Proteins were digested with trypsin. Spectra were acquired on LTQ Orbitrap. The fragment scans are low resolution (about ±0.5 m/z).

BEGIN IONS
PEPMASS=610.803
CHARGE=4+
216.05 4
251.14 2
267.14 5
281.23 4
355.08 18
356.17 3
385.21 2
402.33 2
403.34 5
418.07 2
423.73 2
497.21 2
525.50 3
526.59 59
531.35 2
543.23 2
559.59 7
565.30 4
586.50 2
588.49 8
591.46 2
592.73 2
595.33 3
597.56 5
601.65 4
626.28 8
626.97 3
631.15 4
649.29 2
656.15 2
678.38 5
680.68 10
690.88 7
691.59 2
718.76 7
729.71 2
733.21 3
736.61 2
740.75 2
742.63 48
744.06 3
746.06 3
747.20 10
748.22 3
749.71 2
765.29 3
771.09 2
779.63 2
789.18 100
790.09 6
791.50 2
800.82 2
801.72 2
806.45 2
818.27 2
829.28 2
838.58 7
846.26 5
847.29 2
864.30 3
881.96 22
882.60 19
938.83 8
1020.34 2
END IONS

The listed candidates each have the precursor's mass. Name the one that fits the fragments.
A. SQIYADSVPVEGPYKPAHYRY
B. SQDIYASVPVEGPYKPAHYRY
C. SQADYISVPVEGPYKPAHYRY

C fits best. Matched b and y fragment ions: 22 for A, 21 for B and 27 for C.

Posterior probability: 99%
Assigned peaks: 789.18 = y13^2, 526.59 = y13^3, 742.63 = y19^3, 881.96 = y15^2, 355.08 = y5^2, 747.20 = b7-H2O, 680.68 = y17^3, 588.49 = y15^3, 626.28 = y10^2 or y16^3, 938.83 = y16^2, 690.88 = y11^2, 838.58 = y14^2, 678.38 = b6, 216.05 = b2, 565.30 = b5, 595.33 = b11^2, 748.22 = b7-H2O+i, 765.29 = b7, 806.45 = y6